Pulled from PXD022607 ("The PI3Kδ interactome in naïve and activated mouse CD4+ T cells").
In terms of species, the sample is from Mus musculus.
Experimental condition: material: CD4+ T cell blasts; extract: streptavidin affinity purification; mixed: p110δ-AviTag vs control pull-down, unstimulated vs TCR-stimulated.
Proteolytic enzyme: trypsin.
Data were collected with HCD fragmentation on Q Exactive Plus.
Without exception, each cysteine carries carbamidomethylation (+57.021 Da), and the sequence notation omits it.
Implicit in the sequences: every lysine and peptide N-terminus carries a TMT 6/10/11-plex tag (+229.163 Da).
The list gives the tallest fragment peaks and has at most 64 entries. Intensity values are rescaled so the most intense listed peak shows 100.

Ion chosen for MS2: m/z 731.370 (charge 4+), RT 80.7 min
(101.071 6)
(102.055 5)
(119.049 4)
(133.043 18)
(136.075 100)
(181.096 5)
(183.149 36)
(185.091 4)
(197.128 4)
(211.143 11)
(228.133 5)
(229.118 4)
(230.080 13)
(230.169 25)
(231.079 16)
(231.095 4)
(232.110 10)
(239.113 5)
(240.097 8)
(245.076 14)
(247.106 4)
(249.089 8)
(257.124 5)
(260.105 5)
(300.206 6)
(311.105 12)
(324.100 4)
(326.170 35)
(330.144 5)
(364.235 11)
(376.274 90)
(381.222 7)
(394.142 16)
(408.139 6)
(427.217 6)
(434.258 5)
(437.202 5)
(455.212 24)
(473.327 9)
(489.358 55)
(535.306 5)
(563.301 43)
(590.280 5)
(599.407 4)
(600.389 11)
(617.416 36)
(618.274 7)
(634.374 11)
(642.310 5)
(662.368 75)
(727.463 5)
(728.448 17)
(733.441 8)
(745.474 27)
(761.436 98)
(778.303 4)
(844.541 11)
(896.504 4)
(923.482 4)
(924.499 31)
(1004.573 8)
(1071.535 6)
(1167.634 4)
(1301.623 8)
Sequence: GFEVVYM(+15.99)TEPIDEYCVQQLK
Probability correct: 99%
Matched intensity: 88%
Bond coverage: 14 of 19
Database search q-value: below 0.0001
Protein: Heat shock protein HSP 90-beta (Hsp90ab1, P11499)
Position in protein: 507-526
Taxon: Mus musculus
Precursor neutral mass: 2921.451 Da
Explained peaks: imm Y (136.075) | b5 (761.436) | y1 (376.274) | b4 (662.368) | y2 (489.358) | b3 (563.301) | internal PI-28 (183.149) | y3 (617.416) | internal PID (326.170) | b6 (924.499) | y4 (745.474) | intact tag (230.169) | internal EPID (455.212) | imm C(cam) (133.043) | y4-17 (728.448) | internal M(+15.99)T-18 (231.079) | internal DE (245.076) | internal YM(+15.99) (311.105) | internal PI (211.143) | y3-17 (600.389) | a4 (634.374) | y5 (844.541) | internal CV-28 (232.110) | a5 (733.441) | b9 (1301.623) | y6 (1004.573) | internal M(+15.99)T (249.089) | internal PIDEY (618.274) | internal DEY (408.139) | imm Q (101.071) | b7 (1071.535) | b2 (434.258) | internal VQ (228.133) | a3 (535.306) | internal QQ (257.124) | imm E (102.055) | internal CV (260.105) | y4-18 (727.463) | a6 (896.504) | y7 (1167.634) | internal YC (324.100) | internal TE (231.095) | y3-18 (599.407) | internal EV (229.118) | internal PIDEYC (778.303)